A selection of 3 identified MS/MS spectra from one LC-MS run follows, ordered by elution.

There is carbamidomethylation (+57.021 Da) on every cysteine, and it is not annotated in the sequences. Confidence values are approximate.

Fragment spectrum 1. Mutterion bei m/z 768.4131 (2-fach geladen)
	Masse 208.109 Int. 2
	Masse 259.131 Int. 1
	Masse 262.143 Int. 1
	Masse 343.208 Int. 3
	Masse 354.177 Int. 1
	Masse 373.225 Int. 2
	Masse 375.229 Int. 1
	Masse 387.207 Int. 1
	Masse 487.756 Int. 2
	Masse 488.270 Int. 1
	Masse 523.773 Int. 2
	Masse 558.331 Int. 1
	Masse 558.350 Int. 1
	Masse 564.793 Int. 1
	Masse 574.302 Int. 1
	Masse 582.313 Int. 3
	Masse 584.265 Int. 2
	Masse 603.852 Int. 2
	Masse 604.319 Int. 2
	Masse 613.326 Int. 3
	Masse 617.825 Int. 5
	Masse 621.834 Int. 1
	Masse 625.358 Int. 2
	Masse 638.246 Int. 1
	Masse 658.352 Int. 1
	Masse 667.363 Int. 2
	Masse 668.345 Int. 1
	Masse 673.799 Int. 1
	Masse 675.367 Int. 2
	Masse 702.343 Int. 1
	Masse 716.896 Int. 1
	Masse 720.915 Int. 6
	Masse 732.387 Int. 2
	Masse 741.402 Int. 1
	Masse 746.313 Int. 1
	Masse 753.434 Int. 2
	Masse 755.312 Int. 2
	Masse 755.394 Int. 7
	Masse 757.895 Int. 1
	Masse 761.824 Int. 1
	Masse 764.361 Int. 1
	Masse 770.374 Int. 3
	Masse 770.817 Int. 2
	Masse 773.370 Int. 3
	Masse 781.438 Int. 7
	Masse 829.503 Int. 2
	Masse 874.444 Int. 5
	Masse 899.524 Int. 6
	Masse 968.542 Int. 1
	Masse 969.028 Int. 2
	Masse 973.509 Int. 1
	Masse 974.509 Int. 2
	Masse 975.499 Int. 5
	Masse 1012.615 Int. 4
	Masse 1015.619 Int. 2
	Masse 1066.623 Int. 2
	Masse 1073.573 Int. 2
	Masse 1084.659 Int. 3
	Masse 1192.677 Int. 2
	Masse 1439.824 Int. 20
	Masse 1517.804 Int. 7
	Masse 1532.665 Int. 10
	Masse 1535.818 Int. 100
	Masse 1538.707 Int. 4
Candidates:
1) SVRPGNGLPPADLDK, probability 90%
Species: Caulobacter vibrioides
Neutral mass: 1534.812 Da
Matched peaks:
	Masse 208.109 Int. 2 = unknown
	Masse 259.131 Int. 1 = unknown
	Masse 262.143 Int. 1 = y(2)
	Masse 343.208 Int. 3 = b(3)
	Masse 354.177 Int. 1 = unknown
	Masse 373.225 Int. 2 = unknown
	Masse 375.229 Int. 1 = y(3)
	Masse 387.207 Int. 1 = unknown
	Masse 487.756 Int. 2 = unknown
	Masse 488.270 Int. 1 = b(10)²⁺
	Masse 523.773 Int. 2 = unknown
	Masse 558.331 Int. 1 = unknown
	Masse 558.350 Int. 1 = unknown
	Masse 564.793 Int. 1 = unknown
	Masse 574.302 Int. 1 = unknown
	Masse 582.313 Int. 3 = unknown
	Masse 584.265 Int. 2 = unknown
	Masse 603.852 Int. 2 = unknown
	Masse 604.319 Int. 2 = unknown
	Masse 613.326 Int. 3 = unknown
	Masse 617.825 Int. 5 = unknown
	Masse 621.834 Int. 1 = unknown
	Masse 625.358 Int. 2 = unknown
	Masse 638.246 Int. 1 = unknown
	Masse 658.352 Int. 1 = y(6)
	Masse 667.363 Int. 2 = unknown
	Masse 668.345 Int. 1 = b(7)
	Masse 673.799 Int. 1 = unknown
	Masse 675.367 Int. 2 = y(13)²⁺
	Masse 702.343 Int. 1 = unknown
	Masse 716.896 Int. 1 = unknown
	Masse 720.915 Int. 6 = unknown
	Masse 732.387 Int. 2 = unknown
	Masse 741.402 Int. 1 = unknown
	Masse 746.313 Int. 1 = unknown
	Masse 753.434 Int. 2 = unknown
	Masse 755.312 Int. 2 = unknown
	Masse 755.394 Int. 7 = y(7)
	Masse 757.895 Int. 1 = unknown
	Masse 761.824 Int. 1 = unknown
	Masse 764.361 Int. 1 = unknown
	Masse 770.374 Int. 3 = unknown
	Masse 770.817 Int. 2 = unknown
	Masse 773.370 Int. 3 = unknown
	Masse 781.438 Int. 7 = b(8)
	Masse 829.503 Int. 2 = unknown
	Masse 874.444 Int. 5 = unknown
	Masse 899.524 Int. 6 = unknown
	Masse 968.542 Int. 1 = unknown
	Masse 969.028 Int. 2 = unknown
	Masse 973.509 Int. 1 = unknown
	Masse 974.509 Int. 2 = unknown
	Masse 975.499 Int. 5 = unknown
	Masse 1012.615 Int. 4 = unknown
	Masse 1015.619 Int. 2 = unknown
	Masse 1066.623 Int. 2 = unknown
	Masse 1073.573 Int. 2 = unknown
	Masse 1084.659 Int. 3 = unknown
	Masse 1192.677 Int. 2 = unknown
	Masse 1439.824 Int. 20 = unknown
	Masse 1517.804 Int. 7 = unknown
	Masse 1532.665 Int. 10 = unknown
	Masse 1535.818 Int. 100 = unknown
	Masse 1538.707 Int. 4 = unknown

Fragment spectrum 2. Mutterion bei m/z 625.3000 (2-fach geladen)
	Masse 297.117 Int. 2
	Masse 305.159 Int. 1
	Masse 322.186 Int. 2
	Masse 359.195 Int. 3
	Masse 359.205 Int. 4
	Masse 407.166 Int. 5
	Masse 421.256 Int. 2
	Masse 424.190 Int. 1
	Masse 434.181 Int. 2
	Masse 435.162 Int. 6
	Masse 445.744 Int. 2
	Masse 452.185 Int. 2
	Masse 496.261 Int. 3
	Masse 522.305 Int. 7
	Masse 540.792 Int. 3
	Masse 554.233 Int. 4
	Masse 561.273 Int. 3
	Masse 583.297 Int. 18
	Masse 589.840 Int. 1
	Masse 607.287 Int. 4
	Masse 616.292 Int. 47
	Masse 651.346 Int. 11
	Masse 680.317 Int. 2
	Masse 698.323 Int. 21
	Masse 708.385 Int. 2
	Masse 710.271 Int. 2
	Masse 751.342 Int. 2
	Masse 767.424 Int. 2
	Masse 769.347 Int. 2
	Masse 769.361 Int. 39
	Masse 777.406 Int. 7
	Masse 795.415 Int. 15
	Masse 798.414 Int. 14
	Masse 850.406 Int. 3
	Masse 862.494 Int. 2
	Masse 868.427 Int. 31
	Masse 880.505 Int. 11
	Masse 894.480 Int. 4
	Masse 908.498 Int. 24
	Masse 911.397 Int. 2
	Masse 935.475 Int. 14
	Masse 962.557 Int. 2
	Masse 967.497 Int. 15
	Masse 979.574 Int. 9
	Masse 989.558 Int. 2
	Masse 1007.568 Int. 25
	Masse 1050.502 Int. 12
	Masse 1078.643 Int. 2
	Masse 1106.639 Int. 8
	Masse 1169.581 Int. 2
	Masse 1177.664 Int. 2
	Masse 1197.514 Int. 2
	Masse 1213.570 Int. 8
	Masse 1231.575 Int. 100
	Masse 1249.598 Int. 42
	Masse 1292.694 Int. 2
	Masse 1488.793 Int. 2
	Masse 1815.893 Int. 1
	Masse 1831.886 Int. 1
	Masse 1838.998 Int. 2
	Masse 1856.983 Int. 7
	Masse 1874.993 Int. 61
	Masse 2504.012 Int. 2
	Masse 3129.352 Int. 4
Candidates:
1) QADHFETVFR, probability 99%
Species: Caulobacter vibrioides
Neutral mass: 1248.585 Da
Matched peaks:
	Masse 297.117 Int. 2 = b(3)-H2O
	Masse 305.159 Int. 1 = y(2)-NH3
	Masse 322.186 Int. 2 = y(2)
	Masse 359.195 Int. 3 = unknown
	Masse 359.205 Int. 4 = unknown
	Masse 407.166 Int. 5 = unknown
	Masse 421.256 Int. 2 = y(3)
	Masse 424.190 Int. 1 = unknown
	Masse 434.181 Int. 2 = b(4)-H2O
	Masse 435.162 Int. 6 = b(4)-NH3
	Masse 445.744 Int. 2 = unknown
	Masse 452.185 Int. 2 = b(4)
	Masse 496.261 Int. 3 = unknown
	Masse 522.305 Int. 7 = y(4)
	Masse 540.792 Int. 3 = unknown
	Masse 554.233 Int. 4 = unknown
	Masse 561.273 Int. 3 = y(9)²⁺
	Masse 583.297 Int. 18 = unknown
	Masse 589.840 Int. 1 = unknown
	Masse 607.287 Int. 4 = unknown
	Masse 616.292 Int. 47 = p-H2O²⁺
	Masse 651.346 Int. 11 = y(5)
	Masse 680.317 Int. 2 = unknown
	Masse 698.323 Int. 21 = unknown
	Masse 708.385 Int. 2 = unknown
	Masse 710.271 Int. 2 = unknown
	Masse 751.342 Int. 2 = unknown
	Masse 767.424 Int. 2 = unknown
	Masse 769.347 Int. 2 = unknown
	Masse 769.361 Int. 39 = unknown
	Masse 777.406 Int. 7 = unknown
	Masse 795.415 Int. 15 = unknown
	Masse 798.414 Int. 14 = y(6)
	Masse 850.406 Int. 3 = unknown
	Masse 862.494 Int. 2 = unknown
	Masse 868.427 Int. 31 = unknown
	Masse 880.505 Int. 11 = unknown
	Masse 894.480 Int. 4 = unknown
	Masse 908.498 Int. 24 = unknown
	Masse 911.397 Int. 2 = b(8)-NH3
	Masse 935.475 Int. 14 = y(7)
	Masse 962.557 Int. 2 = unknown
	Masse 967.497 Int. 15 = unknown
	Masse 979.574 Int. 9 = unknown
	Masse 989.558 Int. 2 = unknown
	Masse 1007.568 Int. 25 = unknown
	Masse 1050.502 Int. 12 = y(8)
	Masse 1078.643 Int. 2 = unknown
	Masse 1106.639 Int. 8 = unknown
	Masse 1169.581 Int. 2 = unknown
	Masse 1177.664 Int. 2 = unknown
	Masse 1197.514 Int. 2 = unknown
	Masse 1213.570 Int. 8 = unknown
	Masse 1231.575 Int. 100 = unknown
	Masse 1249.598 Int. 42 = p
	Masse 1292.694 Int. 2 = unknown
	Masse 1488.793 Int. 2 = unknown
	Masse 1815.893 Int. 1 = unknown
	Masse 1831.886 Int. 1 = unknown
	Masse 1838.998 Int. 2 = unknown
	Masse 1856.983 Int. 7 = unknown
	Masse 1874.993 Int. 61 = unknown
	Masse 2504.012 Int. 2 = unknown
	Masse 3129.352 Int. 4 = unknown
Probable co-eluting peptide: KRPYYSIVVADSHSPR/3 at m/z 625.67, with y(3) (359.21), y(4) (496.26), y(5) (583.30), y(6) (698.32), b(5) (708.39), y(7) (769.36), b(6) (795.42), y(8) (868.43), b(7) (908.50), y(9) (967.50), b(8) (1007.57), b(9) (1106.64), b(11) (1292.69)

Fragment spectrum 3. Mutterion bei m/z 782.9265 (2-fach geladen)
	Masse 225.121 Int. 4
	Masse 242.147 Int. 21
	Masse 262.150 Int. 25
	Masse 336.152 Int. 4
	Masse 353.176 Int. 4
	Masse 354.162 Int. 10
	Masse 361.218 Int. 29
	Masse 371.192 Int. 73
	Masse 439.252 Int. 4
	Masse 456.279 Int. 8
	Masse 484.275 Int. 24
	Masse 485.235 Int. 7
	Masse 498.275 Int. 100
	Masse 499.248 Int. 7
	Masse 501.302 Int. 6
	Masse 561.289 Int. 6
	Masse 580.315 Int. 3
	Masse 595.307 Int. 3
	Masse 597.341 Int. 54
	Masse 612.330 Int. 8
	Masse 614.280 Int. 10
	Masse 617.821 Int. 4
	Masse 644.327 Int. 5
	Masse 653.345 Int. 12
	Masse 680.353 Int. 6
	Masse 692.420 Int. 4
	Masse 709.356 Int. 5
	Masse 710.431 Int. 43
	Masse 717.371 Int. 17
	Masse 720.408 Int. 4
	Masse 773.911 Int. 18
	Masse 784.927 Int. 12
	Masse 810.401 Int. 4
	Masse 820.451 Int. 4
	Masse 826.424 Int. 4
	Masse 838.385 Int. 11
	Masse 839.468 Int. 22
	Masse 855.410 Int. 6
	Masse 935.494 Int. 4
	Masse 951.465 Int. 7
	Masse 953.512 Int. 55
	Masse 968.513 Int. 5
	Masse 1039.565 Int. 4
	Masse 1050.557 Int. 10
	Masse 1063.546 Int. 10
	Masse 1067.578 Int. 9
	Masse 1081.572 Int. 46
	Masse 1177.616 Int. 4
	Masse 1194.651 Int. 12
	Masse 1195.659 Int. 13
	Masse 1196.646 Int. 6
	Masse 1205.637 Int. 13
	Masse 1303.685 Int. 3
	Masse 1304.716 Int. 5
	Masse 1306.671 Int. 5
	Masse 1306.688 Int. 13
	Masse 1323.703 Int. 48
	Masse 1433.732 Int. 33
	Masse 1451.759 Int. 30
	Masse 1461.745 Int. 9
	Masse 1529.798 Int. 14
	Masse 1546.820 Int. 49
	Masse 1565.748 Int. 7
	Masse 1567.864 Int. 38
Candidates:
1) LQELQNELVHVSR, probability 99%
Species: Caulobacter vibrioides
Neutral mass: 1563.838 Da
Matched peaks:
	Masse 225.121 Int. 4 = b(2)-NH3
	Masse 242.147 Int. 21 = b(2)
	Masse 262.150 Int. 25 = y(2)
	Masse 336.152 Int. 4 = unknown
	Masse 353.176 Int. 4 = b(3)-H2O
	Masse 354.162 Int. 10 = b(3)-NH3
	Masse 361.218 Int. 29 = y(3)
	Masse 371.192 Int. 73 = b(3)
	Masse 439.252 Int. 4 = unknown
	Masse 456.279 Int. 8 = a(4)
	Masse 484.275 Int. 24 = b(4)
	Masse 485.235 Int. 7 = int(ELQN)
	Masse 498.275 Int. 100 = y(4)
	Masse 499.248 Int. 7 = int(QELQ)
	Masse 501.302 Int. 6 = unknown
	Masse 561.289 Int. 6 = unknown
	Masse 580.315 Int. 3 = y(5)-NH3
	Masse 595.307 Int. 3 = b(5)-NH3
	Masse 597.341 Int. 54 = y(5)
	Masse 612.330 Int. 8 = b(5)
	Masse 614.280 Int. 10 = unknown
	Masse 617.821 Int. 4 = unknown
	Masse 644.327 Int. 5 = unknown
	Masse 653.345 Int. 12 = y(11)-H2O²⁺
	Masse 680.353 Int. 6 = unknown
	Masse 692.420 Int. 4 = y(6)-H2O
	Masse 709.356 Int. 5 = b(6)-NH3
	Masse 710.431 Int. 43 = y(6)
	Masse 717.371 Int. 17 = y(12)-H2O²⁺
	Masse 720.408 Int. 4 = unknown
	Masse 773.911 Int. 18 = p-H2O²⁺
	Masse 784.927 Int. 12 = unknown
	Masse 810.401 Int. 4 = unknown
	Masse 820.451 Int. 4 = unknown
	Masse 826.424 Int. 4 = unknown
	Masse 838.385 Int. 11 = b(7)-NH3
	Masse 839.468 Int. 22 = y(7)
	Masse 855.410 Int. 6 = b(7)
	Masse 935.494 Int. 4 = y(8)-H2O
	Masse 951.465 Int. 7 = b(8)-NH3
	Masse 953.512 Int. 55 = y(8)
	Masse 968.513 Int. 5 = b(8)
	Masse 1039.565 Int. 4 = unknown
	Masse 1050.557 Int. 10 = b(9)-NH3
	Masse 1063.546 Int. 10 = y(9)-H2O
	Masse 1067.578 Int. 9 = b(9)
	Masse 1081.572 Int. 46 = y(9)
	Masse 1177.616 Int. 4 = y(10)-NH3
	Masse 1194.651 Int. 12 = y(10)
	Masse 1195.659 Int. 13 = y(10) iso1
	Masse 1196.646 Int. 6 = unknown
	Masse 1205.637 Int. 13 = unknown
	Masse 1303.685 Int. 3 = b(11)
	Masse 1304.716 Int. 5 = unknown
	Masse 1306.671 Int. 5 = y(11)-NH3
	Masse 1306.688 Int. 13 = unknown
	Masse 1323.703 Int. 48 = y(11)
	Masse 1433.732 Int. 33 = y(12)-H2O
	Masse 1451.759 Int. 30 = y(12)
	Masse 1461.745 Int. 9 = unknown
	Masse 1529.798 Int. 14 = unknown
	Masse 1546.820 Int. 49 = unknown
	Masse 1565.748 Int. 7 = unknown
	Masse 1567.864 Int. 38 = unknown

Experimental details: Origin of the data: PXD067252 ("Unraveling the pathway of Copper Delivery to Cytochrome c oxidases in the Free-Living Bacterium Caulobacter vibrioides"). The sample material stems from Caulobacter vibrioides NA1000. Sample details: strain: NA1000; material: whole cells. Digestion of the proteins employed trypsin. Instrument for these spectra: timsTOF Pro.